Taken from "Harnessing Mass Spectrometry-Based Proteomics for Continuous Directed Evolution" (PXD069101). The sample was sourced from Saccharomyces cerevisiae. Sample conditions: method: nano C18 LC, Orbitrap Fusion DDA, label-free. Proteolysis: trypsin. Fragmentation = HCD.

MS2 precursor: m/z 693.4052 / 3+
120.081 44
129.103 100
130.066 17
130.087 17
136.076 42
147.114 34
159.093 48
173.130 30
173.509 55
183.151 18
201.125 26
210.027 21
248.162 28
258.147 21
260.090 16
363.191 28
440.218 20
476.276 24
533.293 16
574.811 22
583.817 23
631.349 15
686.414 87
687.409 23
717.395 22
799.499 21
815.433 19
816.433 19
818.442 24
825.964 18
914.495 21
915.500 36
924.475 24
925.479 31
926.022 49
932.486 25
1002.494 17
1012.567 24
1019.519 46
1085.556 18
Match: KVTVIGGHSGETIIPIITDK
ID confidence: fairly high, 90%
Calculated monoisotopic mass: 2077.1783 Da
Matched intensity: 40%
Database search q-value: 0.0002
Protein: Malate dehydrogenase, peroxisomal (MDH3, P32419)
Position in protein: 180-199
Observed mass: 2077.194 Da
Peak identities: y1-H2O 129.103, y6 686.414, y18++ 926.022, y1 147.114, y3 363.191, y4 476.276, prec-H2O+++ 687.409, b12++ 583.817, b12-H2O++ 574.811, y7 799.499, y16++ 825.964, y1-NH3 130.087, b11++ 533.293, b13-H2O++ 631.349